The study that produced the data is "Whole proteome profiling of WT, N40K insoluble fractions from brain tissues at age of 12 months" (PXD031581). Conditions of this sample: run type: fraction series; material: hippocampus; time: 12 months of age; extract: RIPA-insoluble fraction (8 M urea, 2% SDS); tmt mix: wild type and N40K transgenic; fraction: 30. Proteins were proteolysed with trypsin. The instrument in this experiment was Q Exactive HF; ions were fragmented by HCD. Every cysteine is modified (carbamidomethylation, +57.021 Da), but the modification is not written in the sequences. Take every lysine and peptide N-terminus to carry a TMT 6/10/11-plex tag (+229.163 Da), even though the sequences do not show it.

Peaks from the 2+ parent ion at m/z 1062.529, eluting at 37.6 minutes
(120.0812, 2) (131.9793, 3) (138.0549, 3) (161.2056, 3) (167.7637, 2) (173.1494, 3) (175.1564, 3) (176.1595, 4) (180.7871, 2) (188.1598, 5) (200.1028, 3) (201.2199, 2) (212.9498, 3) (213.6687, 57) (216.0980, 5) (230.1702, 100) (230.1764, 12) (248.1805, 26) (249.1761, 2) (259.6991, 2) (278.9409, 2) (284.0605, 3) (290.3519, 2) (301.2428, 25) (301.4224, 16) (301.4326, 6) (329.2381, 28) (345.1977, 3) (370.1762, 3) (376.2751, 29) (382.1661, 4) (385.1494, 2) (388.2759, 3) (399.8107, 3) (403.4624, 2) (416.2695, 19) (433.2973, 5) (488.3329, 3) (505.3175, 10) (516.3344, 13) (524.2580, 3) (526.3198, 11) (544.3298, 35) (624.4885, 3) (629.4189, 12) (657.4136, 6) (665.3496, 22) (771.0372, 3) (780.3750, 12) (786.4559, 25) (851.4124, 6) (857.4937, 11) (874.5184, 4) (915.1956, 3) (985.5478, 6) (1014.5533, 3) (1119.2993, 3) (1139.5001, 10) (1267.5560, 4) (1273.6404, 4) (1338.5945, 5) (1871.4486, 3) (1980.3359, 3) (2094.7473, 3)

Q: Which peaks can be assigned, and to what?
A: 200.1028 is int(AQ), 216.0980 is int(SQ), 230.1702 is cleaved tag, 301.2428 is a1, 329.2381 is b1, 376.2751 is y1, 388.2759 is a2, 416.2695 is b2, 505.3175 is y2, 516.3344 is a3, 526.3198 is b3-H2O, 544.3298 is b3, 629.4189 is a4, 657.4136 is b4, 665.3496 is y3, 780.3750 is y4, 786.4559 is b5, 851.4124 is y5, 857.4937 is b6, 985.5478 is b7, 1139.5001 is y7, 1267.5560 is y8, 1273.6404 is b9, 1338.5945 is y9

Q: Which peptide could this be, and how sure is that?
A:
- VSQIEAQCQADCEK [99%]

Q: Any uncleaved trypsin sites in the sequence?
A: Zero.

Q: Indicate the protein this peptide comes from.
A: Ninein (Nin, Q61043), residues 807 to 820.

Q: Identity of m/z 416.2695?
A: The ion b2 accounts for m/z 416.2695: the first 2 residues (VS), charge 1+.

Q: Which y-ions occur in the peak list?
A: y1, y2, y3, y4, y5, y7, y8 and y9.